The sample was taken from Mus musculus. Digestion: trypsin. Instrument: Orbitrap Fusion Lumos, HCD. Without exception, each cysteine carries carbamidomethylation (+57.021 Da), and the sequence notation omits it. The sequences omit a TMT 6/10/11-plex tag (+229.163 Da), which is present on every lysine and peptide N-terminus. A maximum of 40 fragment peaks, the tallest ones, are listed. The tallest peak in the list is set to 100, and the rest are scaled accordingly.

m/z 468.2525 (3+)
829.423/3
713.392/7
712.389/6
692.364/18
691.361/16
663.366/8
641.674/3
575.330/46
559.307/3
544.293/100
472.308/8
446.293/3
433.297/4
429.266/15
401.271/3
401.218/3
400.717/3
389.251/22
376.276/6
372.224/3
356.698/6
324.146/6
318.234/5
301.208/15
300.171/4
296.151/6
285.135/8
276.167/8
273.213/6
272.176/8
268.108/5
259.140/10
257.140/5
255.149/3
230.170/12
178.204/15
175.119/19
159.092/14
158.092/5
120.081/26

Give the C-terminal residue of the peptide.
R (arginine).

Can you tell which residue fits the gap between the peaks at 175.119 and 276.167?
Peak-to-peak difference 101.048; matches threonine (T), residue mass 101.048.

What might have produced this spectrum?
AQDFHWLTR
ID confidence: confident, 99%

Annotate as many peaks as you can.
175.119 -> y1; 276.167 -> y2; 389.251 -> y3; 575.330 -> y4; 712.389 -> y5; 356.698 -> y5²⁺; 301.208 -> b1; 429.266 -> b2; 544.293 -> b3; 691.361 -> b4; 158.092 -> y1-NH3; 259.140 -> y2-NH3; 372.224 -> y3-NH3; 273.213 -> a1; 401.271 -> a2; 663.366 -> a4; 257.140 -> int. FH-CO; 272.176 -> int. WL-CO; 285.135 -> int. FH; 296.151 -> int. HW-CO; 300.171 -> int. WL; 324.146 -> int. HW; 401.218 -> int. WLT; 120.081 -> F immonium; 159.092 -> W immonium; 230.170 -> intact tag